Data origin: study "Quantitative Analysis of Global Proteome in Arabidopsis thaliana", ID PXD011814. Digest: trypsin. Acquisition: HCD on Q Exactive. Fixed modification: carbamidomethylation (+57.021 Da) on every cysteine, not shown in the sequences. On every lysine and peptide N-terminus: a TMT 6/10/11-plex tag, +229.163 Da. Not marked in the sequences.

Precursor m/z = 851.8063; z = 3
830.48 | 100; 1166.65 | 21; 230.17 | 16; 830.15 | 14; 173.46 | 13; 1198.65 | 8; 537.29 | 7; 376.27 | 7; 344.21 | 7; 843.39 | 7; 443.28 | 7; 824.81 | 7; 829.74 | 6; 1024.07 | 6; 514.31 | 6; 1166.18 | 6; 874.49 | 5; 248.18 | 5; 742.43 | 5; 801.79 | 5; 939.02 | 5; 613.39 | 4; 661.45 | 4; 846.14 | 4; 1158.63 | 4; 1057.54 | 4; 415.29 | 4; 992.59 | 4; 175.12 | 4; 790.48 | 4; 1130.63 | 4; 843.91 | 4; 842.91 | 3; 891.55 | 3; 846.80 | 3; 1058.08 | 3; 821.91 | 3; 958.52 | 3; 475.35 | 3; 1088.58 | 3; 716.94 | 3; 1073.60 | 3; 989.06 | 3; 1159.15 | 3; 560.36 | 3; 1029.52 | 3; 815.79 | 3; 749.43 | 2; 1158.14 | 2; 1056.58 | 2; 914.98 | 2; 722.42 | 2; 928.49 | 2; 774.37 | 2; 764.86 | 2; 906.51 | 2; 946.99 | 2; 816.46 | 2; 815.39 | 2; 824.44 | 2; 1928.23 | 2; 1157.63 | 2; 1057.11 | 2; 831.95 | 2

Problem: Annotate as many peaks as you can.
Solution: tag ion at 230.17; b1 at 344.21; y1 at 376.27; a2 at 415.29; b2 at 443.28; y2 at 475.35; b3 at 514.31; int(KTT) at 560.36; b4 at 613.39; y4 at 661.45; b5 at 742.43; y5 at 790.48; p-CH4SO+++ at 830.48; b11++ at 831.95; p-NH3+++ at 846.14; y6-NH3 at 874.49; y6 at 891.55; y12++ at 906.51; b7 at 928.49; b13++ at 946.99; y7 at 992.59; b8 at 1057.54

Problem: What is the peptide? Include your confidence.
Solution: NVAVEGEEM[Oxidation]KTTESVVK
Estimated confidence: 0.99

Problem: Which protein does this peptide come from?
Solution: Light-harvesting complex-like protein 3 isotype 1, chloroplastic (LIL3.1, Q9SYX1), residues 85 to 101; the same sequence is also encoded elsewhere (other genes: 1).

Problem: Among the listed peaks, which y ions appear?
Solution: y1, y2, y4, y5, y6, y7 and y12.